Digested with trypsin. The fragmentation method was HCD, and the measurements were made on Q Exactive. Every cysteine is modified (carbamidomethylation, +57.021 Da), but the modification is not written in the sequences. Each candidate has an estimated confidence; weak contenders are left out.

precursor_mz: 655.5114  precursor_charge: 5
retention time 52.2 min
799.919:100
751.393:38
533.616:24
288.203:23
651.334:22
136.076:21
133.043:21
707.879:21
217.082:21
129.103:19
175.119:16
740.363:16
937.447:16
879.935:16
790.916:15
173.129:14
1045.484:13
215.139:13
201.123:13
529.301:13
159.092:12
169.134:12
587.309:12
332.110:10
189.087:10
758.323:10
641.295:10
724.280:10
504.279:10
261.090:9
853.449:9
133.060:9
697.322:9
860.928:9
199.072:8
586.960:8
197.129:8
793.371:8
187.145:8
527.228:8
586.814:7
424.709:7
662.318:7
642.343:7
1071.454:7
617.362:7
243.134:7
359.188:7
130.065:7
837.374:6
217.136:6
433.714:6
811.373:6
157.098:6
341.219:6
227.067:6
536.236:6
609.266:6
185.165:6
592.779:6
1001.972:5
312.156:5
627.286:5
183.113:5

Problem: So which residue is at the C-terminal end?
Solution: R, arginine.

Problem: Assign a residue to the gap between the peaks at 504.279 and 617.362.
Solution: The gap comes to 113.083. The residue that fits is leucine or isoleucine (L/I), residue mass 113.084.

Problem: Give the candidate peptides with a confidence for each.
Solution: EDHKGLMMELSEDCPSIQ[+0.9840]DRFHLSEIR [secure]

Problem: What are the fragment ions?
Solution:
ion	m/z
Imm-C(cam)	133.043
int LS-CO	173.129
y1+	175.119
int LS-H2O	183.113
int LS	201.123
int EL-CO	215.139
a2+	217.082
b2-H2O+	227.067
int EL	243.134
int ME	261.090
y2+	288.203
int SED	332.110
y4+	504.279
b9-H2O++	527.228
y8++	529.301
y13+++	533.616
b9++	536.236
y9++	586.814
y14+++	586.960
b10++	592.779
y5+	617.362
b11-H2O++	627.286
y10++	651.334
b6-H2O+	662.318
y17+++	697.322
y11++	707.879
y12++	751.393
b13++	758.323
y13-H2O++	790.916
b7-H2O+	793.371
y13++	799.919
b7+	811.373
y14++	879.935
y15++	937.447
y16++	1001.972
y17++	1045.484
b9+	1071.454

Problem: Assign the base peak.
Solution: That's y13++ at m/z 799.919, in other words the last 13 residues (PSIQDRFHLSEIR), charge 2+.

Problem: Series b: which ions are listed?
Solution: b7, b9, b10 and b13.